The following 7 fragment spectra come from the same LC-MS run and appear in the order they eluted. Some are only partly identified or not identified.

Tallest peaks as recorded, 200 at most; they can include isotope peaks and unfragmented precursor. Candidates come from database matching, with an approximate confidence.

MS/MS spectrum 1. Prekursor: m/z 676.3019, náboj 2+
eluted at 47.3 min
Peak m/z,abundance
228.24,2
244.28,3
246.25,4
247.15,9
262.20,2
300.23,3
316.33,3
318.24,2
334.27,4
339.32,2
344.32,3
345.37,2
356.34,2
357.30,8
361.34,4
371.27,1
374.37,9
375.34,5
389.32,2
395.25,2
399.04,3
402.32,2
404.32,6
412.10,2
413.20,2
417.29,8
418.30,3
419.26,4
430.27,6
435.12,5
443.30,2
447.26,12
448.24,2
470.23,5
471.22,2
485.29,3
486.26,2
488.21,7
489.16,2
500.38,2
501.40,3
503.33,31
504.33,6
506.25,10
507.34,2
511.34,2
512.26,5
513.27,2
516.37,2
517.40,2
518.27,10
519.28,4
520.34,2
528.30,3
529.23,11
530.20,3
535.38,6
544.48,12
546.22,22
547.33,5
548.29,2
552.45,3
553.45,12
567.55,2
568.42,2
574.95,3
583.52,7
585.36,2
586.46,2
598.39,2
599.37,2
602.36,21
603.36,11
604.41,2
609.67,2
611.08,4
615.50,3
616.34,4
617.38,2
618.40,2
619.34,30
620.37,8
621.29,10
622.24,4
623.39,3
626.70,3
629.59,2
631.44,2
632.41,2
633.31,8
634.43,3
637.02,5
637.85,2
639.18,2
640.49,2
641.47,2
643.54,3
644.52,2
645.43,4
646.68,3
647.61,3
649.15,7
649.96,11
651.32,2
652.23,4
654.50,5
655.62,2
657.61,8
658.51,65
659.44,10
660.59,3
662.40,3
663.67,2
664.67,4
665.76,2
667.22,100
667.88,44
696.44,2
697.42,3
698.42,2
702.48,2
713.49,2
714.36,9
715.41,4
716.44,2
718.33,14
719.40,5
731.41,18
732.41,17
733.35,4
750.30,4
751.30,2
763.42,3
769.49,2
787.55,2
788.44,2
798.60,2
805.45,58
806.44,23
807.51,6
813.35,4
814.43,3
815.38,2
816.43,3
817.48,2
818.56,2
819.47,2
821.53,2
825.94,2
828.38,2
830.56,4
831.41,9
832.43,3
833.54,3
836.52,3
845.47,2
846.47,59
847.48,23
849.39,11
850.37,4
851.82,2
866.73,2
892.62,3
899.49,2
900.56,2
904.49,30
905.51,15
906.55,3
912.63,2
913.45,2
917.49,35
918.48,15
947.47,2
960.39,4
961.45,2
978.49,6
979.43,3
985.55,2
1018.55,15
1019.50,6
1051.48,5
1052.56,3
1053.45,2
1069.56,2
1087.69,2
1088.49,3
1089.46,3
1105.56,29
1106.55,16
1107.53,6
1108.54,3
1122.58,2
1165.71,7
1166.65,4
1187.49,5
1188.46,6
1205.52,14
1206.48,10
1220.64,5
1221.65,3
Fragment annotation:
y2: 246.25
b2: 247.15
y3: 374.37
b4-H2O: 417.29
b4-H2O M+1: 418.30
b4: 435.12
y4-H2O: 485.29
b5-H2O: 488.21
b5-H2O M+1: 489.16
y4: 503.33
y4 M+1: 504.33
b5: 506.25
b5 M+1: 507.34
y10-H2O(2+): 544.48
y10(2+): 553.45
y5: 602.36
y5 M+1: 603.36
b6: 621.29
b6 M+1: 622.24
precursor-H2O(2+): 667.22
y6-NH3: 714.36
y6-NH3 M+1: 715.41
y6: 731.41
b7: 750.30
b7 M+1: 751.30
b8-H2O: 831.41
b8-H2O M+1: 832.43
y7: 846.47
y7 M+1: 847.48
b8: 849.39
b8 M+1: 850.37
y8: 917.49
y8 M+1: 918.48
b9-H2O: 960.39
b9: 978.49
b9 M+1: 979.43
y9: 1018.55
y9 M+1: 1019.50
y10: 1105.56
b11-H2O: 1187.49
b11-NH3: 1188.46
b11: 1205.52
b11 M+1: 1206.48
y11: 1220.64
y11 M+1: 1221.65
Interpretation: MDSTAN(deam)EVEQVK - probable
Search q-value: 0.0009
Neutral mass: 1350.589 Da

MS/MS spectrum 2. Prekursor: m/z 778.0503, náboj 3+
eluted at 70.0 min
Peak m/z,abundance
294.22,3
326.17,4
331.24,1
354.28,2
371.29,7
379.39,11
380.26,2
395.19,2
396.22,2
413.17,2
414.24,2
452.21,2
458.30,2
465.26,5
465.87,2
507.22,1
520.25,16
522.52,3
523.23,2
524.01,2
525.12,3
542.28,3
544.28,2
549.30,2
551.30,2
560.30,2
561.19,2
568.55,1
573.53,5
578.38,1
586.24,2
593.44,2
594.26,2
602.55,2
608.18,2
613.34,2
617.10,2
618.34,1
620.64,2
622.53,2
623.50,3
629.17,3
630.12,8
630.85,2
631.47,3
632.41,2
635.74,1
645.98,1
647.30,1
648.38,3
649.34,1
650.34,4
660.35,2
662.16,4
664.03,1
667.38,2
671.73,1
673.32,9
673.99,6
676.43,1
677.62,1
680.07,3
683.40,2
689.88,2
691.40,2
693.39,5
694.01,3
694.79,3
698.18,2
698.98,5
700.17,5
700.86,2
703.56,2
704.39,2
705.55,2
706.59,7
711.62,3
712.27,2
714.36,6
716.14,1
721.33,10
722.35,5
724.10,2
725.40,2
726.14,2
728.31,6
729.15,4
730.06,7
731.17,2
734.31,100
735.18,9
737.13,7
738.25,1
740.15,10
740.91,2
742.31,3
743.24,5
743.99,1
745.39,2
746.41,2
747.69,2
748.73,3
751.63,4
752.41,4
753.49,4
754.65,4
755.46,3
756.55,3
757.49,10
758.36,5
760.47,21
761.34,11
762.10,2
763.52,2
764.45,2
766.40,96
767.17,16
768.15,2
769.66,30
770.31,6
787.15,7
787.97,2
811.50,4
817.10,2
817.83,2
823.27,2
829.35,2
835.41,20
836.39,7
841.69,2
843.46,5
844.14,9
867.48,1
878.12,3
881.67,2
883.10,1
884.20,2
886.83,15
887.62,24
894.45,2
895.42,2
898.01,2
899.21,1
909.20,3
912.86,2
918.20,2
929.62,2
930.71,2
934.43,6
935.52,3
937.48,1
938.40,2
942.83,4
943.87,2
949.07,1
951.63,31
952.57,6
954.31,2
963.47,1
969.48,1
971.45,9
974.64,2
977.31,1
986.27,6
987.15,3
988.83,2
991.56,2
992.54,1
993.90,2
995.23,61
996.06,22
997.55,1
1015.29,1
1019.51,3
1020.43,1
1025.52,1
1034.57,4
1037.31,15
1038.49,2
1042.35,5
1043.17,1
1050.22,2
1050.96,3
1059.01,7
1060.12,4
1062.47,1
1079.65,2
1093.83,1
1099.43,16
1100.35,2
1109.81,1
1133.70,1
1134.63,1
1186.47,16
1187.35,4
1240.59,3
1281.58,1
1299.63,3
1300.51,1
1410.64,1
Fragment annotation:
y7(2+): 379.39
y13(2+): 673.32
y14-NH3(2+) or y14-H2O(2+): 721.33
y21-H2O(3+): 734.31
y21(3+): 740.15
y7: 757.49
y7 M+1: 758.36
b8: 760.47
b8 M+1: 761.34
y17(2+): 886.83
y18(2+): 951.63
y19(2+): 995.23
Interpretation: GGTQSESLNLSLTDGN(deam)GRPTQAK - probable
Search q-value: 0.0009
Neutral mass: 2331.129 Da

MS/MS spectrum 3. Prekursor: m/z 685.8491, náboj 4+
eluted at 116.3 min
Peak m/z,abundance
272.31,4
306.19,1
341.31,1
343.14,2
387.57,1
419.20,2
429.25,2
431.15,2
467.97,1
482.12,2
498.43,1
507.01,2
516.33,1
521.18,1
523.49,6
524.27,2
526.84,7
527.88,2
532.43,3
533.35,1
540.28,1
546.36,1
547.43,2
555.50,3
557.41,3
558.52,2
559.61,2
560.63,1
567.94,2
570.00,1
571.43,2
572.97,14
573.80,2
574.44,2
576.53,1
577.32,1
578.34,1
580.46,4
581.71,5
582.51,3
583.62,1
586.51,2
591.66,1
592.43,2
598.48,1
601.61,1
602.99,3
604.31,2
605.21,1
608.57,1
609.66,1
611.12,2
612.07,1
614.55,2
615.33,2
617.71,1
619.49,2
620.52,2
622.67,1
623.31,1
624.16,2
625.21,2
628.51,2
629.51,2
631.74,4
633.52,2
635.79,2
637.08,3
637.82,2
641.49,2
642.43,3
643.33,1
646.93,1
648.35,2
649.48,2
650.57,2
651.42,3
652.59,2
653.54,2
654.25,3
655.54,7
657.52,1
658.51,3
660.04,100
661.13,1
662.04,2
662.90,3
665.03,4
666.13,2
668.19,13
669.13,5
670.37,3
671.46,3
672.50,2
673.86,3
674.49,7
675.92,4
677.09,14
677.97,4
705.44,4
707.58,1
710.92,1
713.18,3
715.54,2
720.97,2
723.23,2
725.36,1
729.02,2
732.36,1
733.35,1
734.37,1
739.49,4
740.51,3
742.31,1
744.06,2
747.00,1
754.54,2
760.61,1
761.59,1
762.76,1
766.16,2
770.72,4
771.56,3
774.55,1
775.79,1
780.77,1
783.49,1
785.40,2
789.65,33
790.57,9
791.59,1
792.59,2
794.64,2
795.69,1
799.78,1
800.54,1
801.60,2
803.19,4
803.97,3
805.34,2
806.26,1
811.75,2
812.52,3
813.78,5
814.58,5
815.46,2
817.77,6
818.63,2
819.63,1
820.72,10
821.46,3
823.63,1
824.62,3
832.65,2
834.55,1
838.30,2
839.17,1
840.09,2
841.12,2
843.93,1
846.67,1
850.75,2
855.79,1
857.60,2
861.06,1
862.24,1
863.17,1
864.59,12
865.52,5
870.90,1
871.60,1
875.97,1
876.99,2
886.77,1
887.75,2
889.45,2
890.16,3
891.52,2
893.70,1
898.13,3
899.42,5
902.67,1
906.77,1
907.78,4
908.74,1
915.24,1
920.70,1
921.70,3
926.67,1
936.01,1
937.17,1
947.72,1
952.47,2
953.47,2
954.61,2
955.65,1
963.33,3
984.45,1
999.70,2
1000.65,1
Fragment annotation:
y10-H2O(2+): 572.97
b6: 671.46
b14(2+): 789.65
y15(2+): 864.59
b8: 899.42
Interpretation: KANFPLEVITSDYVTC(cam)GTSIRDPR as its M+1 isotope - favoured
Neutral mass: 2739.367 Da (M+1 peak)

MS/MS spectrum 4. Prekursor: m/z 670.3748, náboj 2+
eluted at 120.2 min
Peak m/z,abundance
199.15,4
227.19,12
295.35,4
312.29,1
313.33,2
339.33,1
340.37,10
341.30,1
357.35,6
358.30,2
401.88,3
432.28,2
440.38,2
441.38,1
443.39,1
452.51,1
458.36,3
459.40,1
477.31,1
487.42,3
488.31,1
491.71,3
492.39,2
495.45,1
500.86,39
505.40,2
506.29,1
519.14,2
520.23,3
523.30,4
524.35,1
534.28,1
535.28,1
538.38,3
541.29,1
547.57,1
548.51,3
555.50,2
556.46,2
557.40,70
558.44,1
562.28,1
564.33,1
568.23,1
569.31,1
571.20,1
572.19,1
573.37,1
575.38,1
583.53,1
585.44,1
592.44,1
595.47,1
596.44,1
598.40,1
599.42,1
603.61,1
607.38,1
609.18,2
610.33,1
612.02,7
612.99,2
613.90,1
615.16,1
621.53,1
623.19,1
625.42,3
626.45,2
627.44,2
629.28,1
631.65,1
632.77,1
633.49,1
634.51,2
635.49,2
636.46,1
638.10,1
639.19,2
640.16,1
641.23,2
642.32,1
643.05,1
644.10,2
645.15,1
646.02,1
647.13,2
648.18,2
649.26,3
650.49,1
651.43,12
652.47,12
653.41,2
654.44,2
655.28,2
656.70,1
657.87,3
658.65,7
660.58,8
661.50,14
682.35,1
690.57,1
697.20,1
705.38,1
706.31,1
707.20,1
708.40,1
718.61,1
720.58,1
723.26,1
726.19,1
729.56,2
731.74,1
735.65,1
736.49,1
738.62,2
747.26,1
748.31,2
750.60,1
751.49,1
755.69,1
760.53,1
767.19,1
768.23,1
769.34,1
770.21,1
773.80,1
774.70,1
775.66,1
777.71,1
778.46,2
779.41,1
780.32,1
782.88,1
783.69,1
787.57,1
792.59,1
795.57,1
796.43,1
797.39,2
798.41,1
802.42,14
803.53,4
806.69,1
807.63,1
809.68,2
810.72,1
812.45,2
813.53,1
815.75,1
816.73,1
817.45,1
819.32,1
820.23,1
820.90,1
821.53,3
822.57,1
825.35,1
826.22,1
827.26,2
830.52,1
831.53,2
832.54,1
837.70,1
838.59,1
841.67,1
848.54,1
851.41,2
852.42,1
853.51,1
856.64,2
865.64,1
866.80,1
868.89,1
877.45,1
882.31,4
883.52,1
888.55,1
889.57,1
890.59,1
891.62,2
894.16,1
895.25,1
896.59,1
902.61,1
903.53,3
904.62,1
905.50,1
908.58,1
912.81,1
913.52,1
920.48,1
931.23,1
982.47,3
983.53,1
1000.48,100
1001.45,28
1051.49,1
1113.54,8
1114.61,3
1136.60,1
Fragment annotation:
a2: 199.15
b2: 227.19
b3: 340.37
y6(2+): 401.88
y8(2+): 500.86
y4: 519.14
b5: 538.38
y9(2+): 557.40
precursor-H2O(2+): 661.50
y6: 802.42
b7: 821.53
b7 M+1: 822.57
y7: 903.53
y7 M+1: 904.62
y8-H2O: 982.47
y8-H2O M+1: 983.53
y8: 1000.48
y8 M+1: 1001.45
y9: 1113.54
y9 M+1: 1114.61
Interpretation: LLLPTPWSPM(cam)K - favoured
Neutral mass: 1338.735 Da

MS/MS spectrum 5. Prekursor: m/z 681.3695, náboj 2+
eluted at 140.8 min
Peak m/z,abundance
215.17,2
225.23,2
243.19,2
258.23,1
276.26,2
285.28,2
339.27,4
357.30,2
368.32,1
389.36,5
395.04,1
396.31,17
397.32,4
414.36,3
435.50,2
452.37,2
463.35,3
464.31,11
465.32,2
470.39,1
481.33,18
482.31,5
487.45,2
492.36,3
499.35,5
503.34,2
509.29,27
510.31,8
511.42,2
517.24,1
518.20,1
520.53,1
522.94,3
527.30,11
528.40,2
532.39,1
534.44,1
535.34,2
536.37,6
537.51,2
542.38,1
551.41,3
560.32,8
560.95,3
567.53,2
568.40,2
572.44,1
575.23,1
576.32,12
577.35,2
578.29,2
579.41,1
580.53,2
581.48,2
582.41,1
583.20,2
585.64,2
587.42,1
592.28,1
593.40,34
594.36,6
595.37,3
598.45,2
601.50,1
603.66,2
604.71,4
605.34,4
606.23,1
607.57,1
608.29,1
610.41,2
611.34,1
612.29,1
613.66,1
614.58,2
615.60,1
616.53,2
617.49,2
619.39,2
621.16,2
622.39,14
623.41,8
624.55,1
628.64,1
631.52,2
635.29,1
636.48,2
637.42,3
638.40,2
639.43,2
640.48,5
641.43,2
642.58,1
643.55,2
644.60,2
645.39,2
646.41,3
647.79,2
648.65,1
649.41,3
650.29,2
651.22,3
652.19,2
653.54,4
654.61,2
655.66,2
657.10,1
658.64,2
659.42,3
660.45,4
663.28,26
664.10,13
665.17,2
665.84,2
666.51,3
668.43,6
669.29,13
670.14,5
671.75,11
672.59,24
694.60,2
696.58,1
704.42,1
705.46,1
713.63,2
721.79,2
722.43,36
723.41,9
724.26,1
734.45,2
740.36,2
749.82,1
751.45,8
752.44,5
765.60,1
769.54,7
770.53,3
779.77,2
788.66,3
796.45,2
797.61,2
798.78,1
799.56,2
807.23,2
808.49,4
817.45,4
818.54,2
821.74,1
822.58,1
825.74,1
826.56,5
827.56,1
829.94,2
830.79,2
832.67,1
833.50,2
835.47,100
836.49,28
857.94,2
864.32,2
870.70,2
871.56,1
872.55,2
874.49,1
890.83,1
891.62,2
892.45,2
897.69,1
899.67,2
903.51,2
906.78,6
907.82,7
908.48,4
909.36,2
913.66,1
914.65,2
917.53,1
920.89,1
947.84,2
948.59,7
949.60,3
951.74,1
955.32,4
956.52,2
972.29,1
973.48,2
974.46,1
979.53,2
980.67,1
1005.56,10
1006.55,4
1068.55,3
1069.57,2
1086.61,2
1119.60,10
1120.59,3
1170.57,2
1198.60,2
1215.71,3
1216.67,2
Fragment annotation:
y2: 276.26
b3-H2O: 339.27
y3: 389.36
b4-H2O: 396.31
b4: 414.36
a5: 499.35
b5-H2O: 509.29
b5: 527.30
b5 M+1: 528.40
y4: 536.37
y4 M+1: 537.51
y10(2+): 560.32
y5-NH3: 576.32
y5-NH3 M+1: 577.35
y5: 593.40
y5 M+1: 594.36
b6-H2O: 622.39
b6: 640.48
b6 M+1: 641.43
precursor-H2O(2+): 672.59
y6: 722.43
y6 M+1: 723.41
b7-H2O: 751.45
b7: 769.54
b7 M+1: 770.53
b8-H2O: 808.49
y7-H2O: 817.45
y7-H2O M+1: 818.54
b8: 826.56
b8 M+1: 827.56
y7: 835.47
y7 M+1: 836.49
y8: 948.59
y8 M+1: 949.60
b9: 973.48
b9 M+1: 974.46
y9: 1005.56
y9 M+1: 1006.55
b10-H2O: 1068.55
b10: 1086.61
y10: 1119.60
y10 M+1: 1120.59
Interpretation: ELNGILEGFLQ(deam)K - secure
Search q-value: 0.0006
Neutral mass: 1360.724 Da

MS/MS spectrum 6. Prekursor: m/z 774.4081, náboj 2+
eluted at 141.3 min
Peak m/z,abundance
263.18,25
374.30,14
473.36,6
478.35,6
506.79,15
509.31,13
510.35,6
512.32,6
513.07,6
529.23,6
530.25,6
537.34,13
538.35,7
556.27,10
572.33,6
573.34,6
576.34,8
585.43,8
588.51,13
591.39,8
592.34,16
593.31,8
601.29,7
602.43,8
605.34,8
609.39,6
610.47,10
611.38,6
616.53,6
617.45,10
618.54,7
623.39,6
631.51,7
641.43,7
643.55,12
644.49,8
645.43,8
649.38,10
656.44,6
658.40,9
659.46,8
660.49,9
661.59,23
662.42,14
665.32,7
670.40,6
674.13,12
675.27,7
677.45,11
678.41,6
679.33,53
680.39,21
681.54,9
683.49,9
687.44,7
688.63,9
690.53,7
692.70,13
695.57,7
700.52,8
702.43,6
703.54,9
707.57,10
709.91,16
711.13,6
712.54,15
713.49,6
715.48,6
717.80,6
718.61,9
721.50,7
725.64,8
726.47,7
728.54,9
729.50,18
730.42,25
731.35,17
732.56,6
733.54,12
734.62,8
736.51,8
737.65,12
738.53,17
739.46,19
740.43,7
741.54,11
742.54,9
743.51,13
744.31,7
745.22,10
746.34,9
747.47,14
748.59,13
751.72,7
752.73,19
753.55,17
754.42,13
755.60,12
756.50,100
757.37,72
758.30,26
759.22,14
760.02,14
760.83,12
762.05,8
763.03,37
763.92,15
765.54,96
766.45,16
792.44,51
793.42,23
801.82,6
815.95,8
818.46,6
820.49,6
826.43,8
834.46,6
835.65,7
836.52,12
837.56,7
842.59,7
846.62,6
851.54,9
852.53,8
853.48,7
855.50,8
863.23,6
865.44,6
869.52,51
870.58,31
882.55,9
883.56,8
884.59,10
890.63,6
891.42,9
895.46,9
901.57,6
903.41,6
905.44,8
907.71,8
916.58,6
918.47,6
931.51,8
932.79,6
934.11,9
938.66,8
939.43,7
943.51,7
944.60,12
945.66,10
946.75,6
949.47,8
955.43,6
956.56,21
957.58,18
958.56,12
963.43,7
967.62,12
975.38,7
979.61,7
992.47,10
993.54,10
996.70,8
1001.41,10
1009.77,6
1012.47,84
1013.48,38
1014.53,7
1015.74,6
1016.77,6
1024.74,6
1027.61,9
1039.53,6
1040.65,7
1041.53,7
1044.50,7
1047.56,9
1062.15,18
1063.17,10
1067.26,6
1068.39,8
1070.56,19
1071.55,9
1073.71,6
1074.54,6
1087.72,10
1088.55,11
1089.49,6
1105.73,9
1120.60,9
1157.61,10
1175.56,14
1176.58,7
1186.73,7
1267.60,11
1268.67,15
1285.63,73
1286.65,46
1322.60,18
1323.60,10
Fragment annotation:
y2: 263.18
y4: 478.35
b5: 556.27
y6: 592.34
y6 M+1: 593.31
y7: 679.33
y7 M+1: 680.39
b7-NH3: 739.46
b7-NH3 M+1: 740.43
b7: 756.50
precursor-H2O(2+): 765.54
y8: 792.44
y8 M+1: 793.42
b8-H2O: 851.54
b8: 869.52
b8 M+1: 870.58
y9: 905.44
b9: 956.56
y10: 992.47
b11: 1070.56
b11 M+1: 1071.55
y11: 1120.60
b12: 1157.61
b13-NH3: 1268.67
b13: 1285.63
b13 M+1: 1286.65
Interpretation: QISVQSILSGGSQPF - secure
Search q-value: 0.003
Neutral mass: 1546.802 Da
Peptide ends: one end was not made by the enzyme

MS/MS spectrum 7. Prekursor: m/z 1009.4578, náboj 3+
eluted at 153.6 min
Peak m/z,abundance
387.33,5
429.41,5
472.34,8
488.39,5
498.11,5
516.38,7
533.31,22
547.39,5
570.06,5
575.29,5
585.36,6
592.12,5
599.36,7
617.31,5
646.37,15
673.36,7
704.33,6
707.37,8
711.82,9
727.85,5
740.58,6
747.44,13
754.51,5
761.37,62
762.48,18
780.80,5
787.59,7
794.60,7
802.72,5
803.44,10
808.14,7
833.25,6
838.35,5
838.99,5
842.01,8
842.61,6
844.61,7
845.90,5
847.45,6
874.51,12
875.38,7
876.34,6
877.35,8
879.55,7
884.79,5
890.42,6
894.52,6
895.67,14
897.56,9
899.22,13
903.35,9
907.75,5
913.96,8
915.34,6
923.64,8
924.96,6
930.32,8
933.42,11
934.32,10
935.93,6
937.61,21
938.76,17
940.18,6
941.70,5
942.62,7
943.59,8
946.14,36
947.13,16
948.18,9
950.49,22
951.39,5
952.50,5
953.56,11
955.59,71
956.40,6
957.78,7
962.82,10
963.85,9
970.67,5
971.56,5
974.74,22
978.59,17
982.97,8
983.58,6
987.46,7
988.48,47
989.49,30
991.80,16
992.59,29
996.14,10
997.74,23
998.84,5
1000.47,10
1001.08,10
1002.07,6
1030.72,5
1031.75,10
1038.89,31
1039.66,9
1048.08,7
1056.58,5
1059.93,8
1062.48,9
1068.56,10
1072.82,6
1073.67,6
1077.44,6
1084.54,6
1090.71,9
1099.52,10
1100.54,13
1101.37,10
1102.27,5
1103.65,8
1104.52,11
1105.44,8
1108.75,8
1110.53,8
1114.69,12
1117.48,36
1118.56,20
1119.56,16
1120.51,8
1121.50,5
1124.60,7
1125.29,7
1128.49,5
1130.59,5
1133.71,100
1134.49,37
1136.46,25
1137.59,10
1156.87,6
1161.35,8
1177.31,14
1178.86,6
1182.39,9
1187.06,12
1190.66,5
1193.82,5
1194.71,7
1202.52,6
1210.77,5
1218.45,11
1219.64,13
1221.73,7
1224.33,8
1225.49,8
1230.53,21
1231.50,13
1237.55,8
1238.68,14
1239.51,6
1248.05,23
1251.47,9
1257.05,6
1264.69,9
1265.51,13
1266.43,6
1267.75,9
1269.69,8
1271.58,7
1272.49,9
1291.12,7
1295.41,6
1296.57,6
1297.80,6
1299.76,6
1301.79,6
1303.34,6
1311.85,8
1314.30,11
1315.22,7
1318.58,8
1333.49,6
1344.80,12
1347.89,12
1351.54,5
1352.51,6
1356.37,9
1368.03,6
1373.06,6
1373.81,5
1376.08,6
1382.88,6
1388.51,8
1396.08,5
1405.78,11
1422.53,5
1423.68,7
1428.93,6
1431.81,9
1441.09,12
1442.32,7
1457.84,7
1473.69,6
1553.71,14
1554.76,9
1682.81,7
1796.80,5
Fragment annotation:
y4: 533.31
y5: 646.37
b6: 707.37
b12(2+): 711.82
y6: 761.37
y6 M+1: 762.48
y14(2+): 838.35
b14(2+): 842.01
y7: 874.51
y7 M+1: 875.38
y15(2+): 895.67
b8-NH3: 933.42
y16(2+): 946.14
b8: 950.49
b8 M+1: 951.39
b16(2+): 955.59
y8: 988.48
y8 M+1: 989.49
y17(2+): 1038.89
y9-H2O: 1099.52
y9-NH3: 1100.54
y9-NH3 M+1: 1101.37
y18(2+): 1103.65
y9: 1117.48
y9 M+1: 1118.56
b19(2+): 1133.71
b9: 1136.46
b9 M+1: 1137.59
y10: 1230.53
y10 M+1: 1231.50
b10: 1237.55
b21-H2O(2+): 1238.68
b21(2+): 1248.05
b22(2+): 1311.85
y11: 1344.80
b11: 1351.54
y22(2+): 1356.37
b12: 1422.53
b24-H2O(2+): 1431.81
b24(2+): 1441.09
y12: 1473.69
b13: 1553.71
b13 M+1: 1554.76
b15: 1796.80
Interpretation: VSELYDNEWTNAMENLENLDIQED(me)K - uncertain or VSELYDNEWTNAMENLENLDIQE(me)DK - outside chance or VSELYDNEWTNAMENLENIDIQE(me)DK - outside chance
Neutral mass: 3025.352 Da

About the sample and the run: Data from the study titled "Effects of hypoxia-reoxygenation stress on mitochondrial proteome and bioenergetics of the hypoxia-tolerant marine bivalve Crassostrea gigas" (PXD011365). The sample derives from Magallana gigas. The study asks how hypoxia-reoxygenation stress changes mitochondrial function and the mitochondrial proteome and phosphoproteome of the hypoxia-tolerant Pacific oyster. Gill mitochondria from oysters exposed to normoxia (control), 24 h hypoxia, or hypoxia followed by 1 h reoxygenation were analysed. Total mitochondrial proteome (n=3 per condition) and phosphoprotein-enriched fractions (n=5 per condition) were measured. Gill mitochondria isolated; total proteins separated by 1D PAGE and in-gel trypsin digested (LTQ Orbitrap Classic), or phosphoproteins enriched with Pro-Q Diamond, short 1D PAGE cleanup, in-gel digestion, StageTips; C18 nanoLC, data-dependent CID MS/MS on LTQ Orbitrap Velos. Sample conditions: material: gill mitochondria; extract: phosphoprotein-enriched mitochondrial proteins. Protease used: trypsin. Spectra were acquired by CID fragmentation. Expect fragment mass errors of up to 0.5 m/z.